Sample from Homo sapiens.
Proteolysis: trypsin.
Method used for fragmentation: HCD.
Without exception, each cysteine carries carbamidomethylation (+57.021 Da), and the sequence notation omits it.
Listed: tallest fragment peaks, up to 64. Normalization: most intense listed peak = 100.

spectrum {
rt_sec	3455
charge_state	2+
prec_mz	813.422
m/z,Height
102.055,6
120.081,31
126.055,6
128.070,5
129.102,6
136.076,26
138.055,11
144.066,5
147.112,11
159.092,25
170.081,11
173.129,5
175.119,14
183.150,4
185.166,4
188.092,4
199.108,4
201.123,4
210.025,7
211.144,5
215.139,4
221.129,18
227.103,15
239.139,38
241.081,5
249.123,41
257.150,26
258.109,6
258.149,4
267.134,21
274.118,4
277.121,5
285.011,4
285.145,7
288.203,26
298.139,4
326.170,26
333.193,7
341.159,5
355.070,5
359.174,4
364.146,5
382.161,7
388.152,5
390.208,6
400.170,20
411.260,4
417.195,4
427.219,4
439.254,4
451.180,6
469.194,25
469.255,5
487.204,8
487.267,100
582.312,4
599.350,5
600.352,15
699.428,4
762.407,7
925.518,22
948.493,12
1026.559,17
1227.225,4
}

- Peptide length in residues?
  The peptide is 14 residues long.

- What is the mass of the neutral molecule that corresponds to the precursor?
  The value is 1624.829 Da, the product of (m/z − 1.00728) and 2.

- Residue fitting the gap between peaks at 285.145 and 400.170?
  Measured gap 115.025 versus residue mass 115.027: a match to aspartate (D).

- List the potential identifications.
  (ac)-ELDSITPEVLPGWK
Match confidence: 0.99
Alternative assignments: none

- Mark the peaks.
  487.267 y4, 257.150 a2, 326.170 internal PEV, 469.194 b4-H2O, 159.092 immonium W, 925.518 y8, 267.134 b2-H2O, 400.170 b3, 1026.559 y9, 227.103 internal PE, 600.352 y5, 147.112 y1, 487.204 b4, 285.145 b2, 382.161 b3-H2O, 333.193 y2, 102.055 immonium E, 129.102 y1-H2O, 390.208 y3, 144.066 a1, 469.255 y4-H2O, 341.159 internal PGW, 173.129 internal SI-CO, 211.144 internal LP, 199.108 internal TP, 417.195 internal DSIT, 439.254 internal PEVL, 183.150 internal LP-CO, 699.428 y6, 215.139 internal IT, 201.123 internal SI, 427.219 internal TPEV

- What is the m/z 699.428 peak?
  Ion y6 is the peak at m/z 699.428: the last 6 residues (VLPGWK), charge 1+.

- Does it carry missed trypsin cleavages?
  It has none.

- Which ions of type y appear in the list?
  y1, y2, y3, y4, y5, y6, y8 and y9.